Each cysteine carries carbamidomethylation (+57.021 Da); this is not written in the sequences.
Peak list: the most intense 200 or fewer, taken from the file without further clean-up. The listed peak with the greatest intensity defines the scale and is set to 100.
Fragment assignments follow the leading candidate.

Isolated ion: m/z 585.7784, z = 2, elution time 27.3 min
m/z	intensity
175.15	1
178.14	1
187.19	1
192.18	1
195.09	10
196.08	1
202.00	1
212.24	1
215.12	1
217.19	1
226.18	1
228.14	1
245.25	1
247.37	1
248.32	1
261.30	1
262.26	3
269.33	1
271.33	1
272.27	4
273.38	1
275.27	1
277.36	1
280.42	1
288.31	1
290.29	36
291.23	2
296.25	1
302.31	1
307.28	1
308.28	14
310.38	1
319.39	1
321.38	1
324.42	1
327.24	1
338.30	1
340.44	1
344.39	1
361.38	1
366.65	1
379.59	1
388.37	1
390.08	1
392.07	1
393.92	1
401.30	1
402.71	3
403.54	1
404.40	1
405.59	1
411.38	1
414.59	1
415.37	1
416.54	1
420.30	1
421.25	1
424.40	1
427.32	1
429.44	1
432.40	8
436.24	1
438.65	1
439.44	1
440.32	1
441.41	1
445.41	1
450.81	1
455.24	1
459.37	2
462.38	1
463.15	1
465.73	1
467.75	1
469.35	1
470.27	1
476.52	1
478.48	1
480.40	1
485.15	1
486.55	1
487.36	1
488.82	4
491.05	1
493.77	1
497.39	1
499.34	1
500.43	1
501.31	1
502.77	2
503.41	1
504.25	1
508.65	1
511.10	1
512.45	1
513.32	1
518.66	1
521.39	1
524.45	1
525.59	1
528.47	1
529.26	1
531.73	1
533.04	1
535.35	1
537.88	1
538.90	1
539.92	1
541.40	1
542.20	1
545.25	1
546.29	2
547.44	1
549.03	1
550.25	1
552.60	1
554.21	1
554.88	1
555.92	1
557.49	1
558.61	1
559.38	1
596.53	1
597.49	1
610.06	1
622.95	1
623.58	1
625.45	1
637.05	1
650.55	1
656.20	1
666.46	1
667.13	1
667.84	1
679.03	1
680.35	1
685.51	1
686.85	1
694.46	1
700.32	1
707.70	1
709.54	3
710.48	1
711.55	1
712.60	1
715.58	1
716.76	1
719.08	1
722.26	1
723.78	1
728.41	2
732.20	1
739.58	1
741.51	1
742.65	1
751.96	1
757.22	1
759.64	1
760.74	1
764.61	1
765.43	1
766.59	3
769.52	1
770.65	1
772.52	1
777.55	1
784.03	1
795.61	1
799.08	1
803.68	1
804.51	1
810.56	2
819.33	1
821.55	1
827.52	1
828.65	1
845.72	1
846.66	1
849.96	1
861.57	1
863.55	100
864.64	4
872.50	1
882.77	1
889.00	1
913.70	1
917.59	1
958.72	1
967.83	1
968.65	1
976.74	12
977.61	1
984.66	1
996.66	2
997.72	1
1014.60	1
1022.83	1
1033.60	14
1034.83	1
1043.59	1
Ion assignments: 432.40 = y3 +AWR, 709.54 = y5 +YN, 766.59 = y6 +G, 863.55 = y7 +P, 976.74 = y8 +L, 488.82 = y8^2+, 1033.60 = y9 +G, 195.09 = b2 +HG, 308.28 = b3 +L, 290.29 = b3-H2O, 710.48 = y5 13C, 864.64 = y7 13C, 977.61 = y8 13C
Suggested sequence: HGLPGYNAWR (prob. 99%)
Mods: none
Precursor error: -26.3 ppm
Backbone bonds with an ion: 6 of 9
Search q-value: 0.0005
Specificity: one end was not made by the enzyme

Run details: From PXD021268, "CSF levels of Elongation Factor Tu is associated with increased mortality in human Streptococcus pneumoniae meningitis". Species sampled: Homo sapiens. Experimental condition: material: cerebrospinal fluid; clinical group: pneumococcal meningitis; time: hospital admission, before antibiotics. The digesting enzyme was trypsin. Fragment spectra were generated by CID and measured on LTQ Orbitrap. Fragments were measured at unit resolution, so match them within 0.5 m/z.